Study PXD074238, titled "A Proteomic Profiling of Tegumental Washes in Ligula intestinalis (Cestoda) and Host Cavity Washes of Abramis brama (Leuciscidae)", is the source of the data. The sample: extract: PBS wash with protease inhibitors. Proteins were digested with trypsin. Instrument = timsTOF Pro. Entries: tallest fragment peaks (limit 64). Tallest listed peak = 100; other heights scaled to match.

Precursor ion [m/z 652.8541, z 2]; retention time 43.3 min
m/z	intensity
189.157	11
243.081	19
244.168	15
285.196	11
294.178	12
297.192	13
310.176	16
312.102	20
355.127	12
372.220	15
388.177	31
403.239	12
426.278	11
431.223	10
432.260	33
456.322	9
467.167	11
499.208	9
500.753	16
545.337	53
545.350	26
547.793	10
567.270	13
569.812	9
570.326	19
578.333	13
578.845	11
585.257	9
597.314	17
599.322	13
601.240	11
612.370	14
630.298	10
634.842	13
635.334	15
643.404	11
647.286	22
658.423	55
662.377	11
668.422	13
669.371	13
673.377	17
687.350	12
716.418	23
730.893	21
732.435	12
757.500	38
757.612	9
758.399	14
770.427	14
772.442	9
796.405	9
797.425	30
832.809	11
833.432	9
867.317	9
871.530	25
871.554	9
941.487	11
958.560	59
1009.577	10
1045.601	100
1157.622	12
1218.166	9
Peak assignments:
- 432.260: y4
- 545.337: y5
- 658.423: y6
- 757.500: y7
- 871.530: y8
- 958.560: y9
- 1045.601: y10
- 647.286: b6
- 578.333: y11-18(2+)
- 243.081: b2-17
Rank 1: MQSSNVLISGLR
Estimated confidence: 0.99
Modifications: none; Error: +1.4 ppm; Precursor neutral mass: 1303.694 Da